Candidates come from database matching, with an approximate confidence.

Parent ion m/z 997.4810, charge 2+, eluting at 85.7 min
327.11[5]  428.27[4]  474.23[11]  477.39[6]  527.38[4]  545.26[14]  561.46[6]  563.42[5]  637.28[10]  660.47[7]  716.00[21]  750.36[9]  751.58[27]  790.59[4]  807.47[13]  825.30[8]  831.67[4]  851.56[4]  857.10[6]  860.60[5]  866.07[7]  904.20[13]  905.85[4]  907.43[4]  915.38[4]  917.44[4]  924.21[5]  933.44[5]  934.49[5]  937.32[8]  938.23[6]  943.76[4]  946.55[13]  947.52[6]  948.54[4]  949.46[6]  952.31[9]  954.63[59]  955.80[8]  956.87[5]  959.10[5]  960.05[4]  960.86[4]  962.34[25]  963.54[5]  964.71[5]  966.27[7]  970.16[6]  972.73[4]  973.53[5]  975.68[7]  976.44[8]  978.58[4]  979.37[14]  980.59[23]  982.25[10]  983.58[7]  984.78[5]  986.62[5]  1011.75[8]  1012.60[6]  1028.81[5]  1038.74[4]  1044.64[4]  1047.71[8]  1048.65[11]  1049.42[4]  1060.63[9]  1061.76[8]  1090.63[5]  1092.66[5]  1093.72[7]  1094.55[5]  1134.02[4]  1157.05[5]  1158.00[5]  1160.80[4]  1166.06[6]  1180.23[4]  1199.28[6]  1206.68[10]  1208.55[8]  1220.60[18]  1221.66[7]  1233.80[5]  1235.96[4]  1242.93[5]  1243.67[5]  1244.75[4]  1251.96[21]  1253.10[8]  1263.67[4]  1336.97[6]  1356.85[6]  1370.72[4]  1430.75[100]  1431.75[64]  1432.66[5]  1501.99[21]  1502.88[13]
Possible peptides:
- SVSAFAPIC[Carbamidomethyl]N[Deamidated]PVLC[Carbamidomethyl]SWGK	0.65
- SVSAFAPIC[Carbamidomethyl]NPVLC[Carbamidomethyl]SWGK as its M+1 isotope	0.30
Either deamidation, or the instrument picked a heavier isotope.
Protein's organism: Mus musculus
Annotation under the best match: 477.39 (y4) | 637.28 (y5) | 750.36 (y6) | 946.55 (y8) | 1431.75 (y12) | 563.42 (b6) | 660.47 (b7) | 933.44 (b9) | 1048.65 (b10) | 327.11 (b4-H2O) | 474.23 (b5-H2O) | 545.26 (b6-H2O) | 947.52 (y8 13C) | 1432.66 (y12 13C)

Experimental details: This sample is of Mus musculus origin. Digestion protease: trypsin. Instrument used: LTQ Orbitrap Elite. Fragmentation used: CID. MS2 resolution: low (0.5 m/z tolerance).